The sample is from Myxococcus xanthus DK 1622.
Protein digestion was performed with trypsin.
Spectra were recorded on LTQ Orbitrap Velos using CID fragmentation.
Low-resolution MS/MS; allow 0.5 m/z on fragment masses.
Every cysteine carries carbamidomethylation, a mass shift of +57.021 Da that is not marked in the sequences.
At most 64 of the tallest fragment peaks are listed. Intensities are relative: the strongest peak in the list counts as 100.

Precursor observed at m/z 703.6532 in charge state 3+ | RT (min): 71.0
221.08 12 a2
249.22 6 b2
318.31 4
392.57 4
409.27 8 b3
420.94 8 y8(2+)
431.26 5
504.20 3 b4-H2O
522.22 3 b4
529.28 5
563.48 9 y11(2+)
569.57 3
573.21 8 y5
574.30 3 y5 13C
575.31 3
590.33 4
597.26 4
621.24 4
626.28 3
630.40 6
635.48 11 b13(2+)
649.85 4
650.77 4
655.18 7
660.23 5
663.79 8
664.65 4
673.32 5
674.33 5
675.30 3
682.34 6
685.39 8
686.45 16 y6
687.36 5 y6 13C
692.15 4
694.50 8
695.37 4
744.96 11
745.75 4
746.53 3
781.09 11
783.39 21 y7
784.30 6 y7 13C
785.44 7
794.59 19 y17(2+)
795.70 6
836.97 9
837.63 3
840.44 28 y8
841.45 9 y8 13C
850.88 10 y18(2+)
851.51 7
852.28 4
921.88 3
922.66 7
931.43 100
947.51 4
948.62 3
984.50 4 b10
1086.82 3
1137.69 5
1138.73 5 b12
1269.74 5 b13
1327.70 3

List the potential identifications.
TFCIPHGGGGPGMGPICVASH - confident

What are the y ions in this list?
y5, y6, y7, y8, y11, y17 and y18.